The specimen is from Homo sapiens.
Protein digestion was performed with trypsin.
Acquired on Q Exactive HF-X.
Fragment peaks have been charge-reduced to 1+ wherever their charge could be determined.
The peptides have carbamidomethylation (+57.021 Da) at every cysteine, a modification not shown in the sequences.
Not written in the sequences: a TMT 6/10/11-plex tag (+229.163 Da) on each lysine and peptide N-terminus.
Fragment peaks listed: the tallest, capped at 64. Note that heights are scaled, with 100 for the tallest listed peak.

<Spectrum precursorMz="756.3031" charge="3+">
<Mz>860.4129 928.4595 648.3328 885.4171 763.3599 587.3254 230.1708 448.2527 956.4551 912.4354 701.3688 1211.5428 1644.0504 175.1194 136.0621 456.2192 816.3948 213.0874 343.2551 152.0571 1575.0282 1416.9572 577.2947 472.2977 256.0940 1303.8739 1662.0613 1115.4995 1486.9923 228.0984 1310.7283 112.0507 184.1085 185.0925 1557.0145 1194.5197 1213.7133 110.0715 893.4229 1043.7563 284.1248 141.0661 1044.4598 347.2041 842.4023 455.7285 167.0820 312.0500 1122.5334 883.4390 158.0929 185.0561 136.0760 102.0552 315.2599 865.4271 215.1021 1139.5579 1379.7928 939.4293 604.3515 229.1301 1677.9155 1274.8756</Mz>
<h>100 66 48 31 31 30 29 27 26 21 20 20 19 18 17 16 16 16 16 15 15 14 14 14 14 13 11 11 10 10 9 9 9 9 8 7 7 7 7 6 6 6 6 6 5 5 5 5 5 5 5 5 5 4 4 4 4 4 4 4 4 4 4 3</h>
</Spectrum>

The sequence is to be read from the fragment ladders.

The precursor, m/z 756.3031 with charge state 3+, has neutral mass 2265.887 Da.

The y series is read from the C-terminus and starts from water plus a proton (19.018):
y1 175.1194: +156.1016 = R
y3 347.2041: +172.0847 = a gap, perhaps A + T
y4 448.2527: +101.0486 = T
y5 577.2947: +129.0420 = E
y6 648.3328: +71.0381 = A
y7 763.3599: +115.0271 = D
y8 860.4129: +97.0530 = P
From: last y ion; to: whole peptide (MH+); difference: 1406.48 = a gap of unknown composition

Stepping through the b ions from the N-terminus, beginning from a proton (1.007):
b1 343.2551: +342.2478 = L/I with the terminal +229.16
b2 472.2977: +129.0426 = E
b3 587.3254: +115.0277 = D
b4 701.3688: +114.0434 = N
b5 816.3948: +115.0260 = D

Between the cleavages of b 816.3948 and y 860.4129, by the precursor mass: 591.09 = a gap of unknown composition

So far the sequence reads LEDND<gap 591.09>PDAET<gap 172.0847>R, with masses in place of the unread parts. L = Leu or Ile.

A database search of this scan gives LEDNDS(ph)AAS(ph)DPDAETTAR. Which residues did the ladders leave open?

591.09 = S(ph)AAS(ph)D (calculated 591.098)
172.0847 = TA (calculated 172.085)
Whole peptide: calculated 2265.888 Da, measured 2265.887.

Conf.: secure, 99%
Fragment ions:
ion	m/z
y(8)	860.4129
y(6)	648.3328
b(6)-H3PO4	885.4171
y(7)	763.3599
b(3)	587.3254
cleaved tag	230.1708
y(4)	448.2527
b(7)-H3PO4	956.4551
b(4)	701.3688
y(1)	175.1194
b(5)	816.3948
internal-DP	213.0874
b(1)	343.2551
y(5)	577.2947
b(2)	472.2977
y(11)-H3PO4	1115.4995
internal-DP-CO	185.0925
internal-PDA	284.1248
y(10)-H3PO4	1044.4598
y(3)	347.2041
y(8)-H2O	842.4023
y(1)-NH3	158.0929
E immonium	102.0552
a(1)	315.2599
y(2)-NH3	229.1301